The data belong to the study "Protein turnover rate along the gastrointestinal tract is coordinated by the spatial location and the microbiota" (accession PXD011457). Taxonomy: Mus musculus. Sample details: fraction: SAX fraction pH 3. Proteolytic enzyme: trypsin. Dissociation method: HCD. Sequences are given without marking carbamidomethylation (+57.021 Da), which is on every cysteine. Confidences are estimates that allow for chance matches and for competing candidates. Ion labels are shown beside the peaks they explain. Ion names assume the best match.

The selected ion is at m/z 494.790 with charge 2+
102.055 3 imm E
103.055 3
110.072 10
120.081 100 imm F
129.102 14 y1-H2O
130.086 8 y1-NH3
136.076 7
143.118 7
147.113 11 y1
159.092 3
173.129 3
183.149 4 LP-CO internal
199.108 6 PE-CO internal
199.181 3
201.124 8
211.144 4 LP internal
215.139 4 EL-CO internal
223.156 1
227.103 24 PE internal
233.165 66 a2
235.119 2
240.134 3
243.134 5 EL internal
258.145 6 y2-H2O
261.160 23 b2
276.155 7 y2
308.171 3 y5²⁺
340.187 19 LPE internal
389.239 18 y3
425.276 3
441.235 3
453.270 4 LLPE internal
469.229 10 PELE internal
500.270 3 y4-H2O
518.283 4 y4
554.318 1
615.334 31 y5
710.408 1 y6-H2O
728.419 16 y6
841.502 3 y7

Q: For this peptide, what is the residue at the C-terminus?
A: Lysine (K)

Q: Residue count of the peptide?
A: The peptide is 8 residues long.

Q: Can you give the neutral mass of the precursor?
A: It comes to 987.565 Da, via (m/z − 1.00728) × 2.

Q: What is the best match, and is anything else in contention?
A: FLLPELEK
Probability correct: 0.99
Other possibilities: n/a

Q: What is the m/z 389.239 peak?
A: The peak at m/z 389.239 belongs to y3, i.e. the last 3 residues (LEK), charge 1+.

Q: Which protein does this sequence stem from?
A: FYVE, RhoGEF and PH domain-containing protein 1 (Fgd1, P52734), residues 434 to 441; the same sequence is also encoded elsewhere (other genes: 1).

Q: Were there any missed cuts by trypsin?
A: It has none.

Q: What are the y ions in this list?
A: y1, y2, y3, y4, y5, y6 and y7.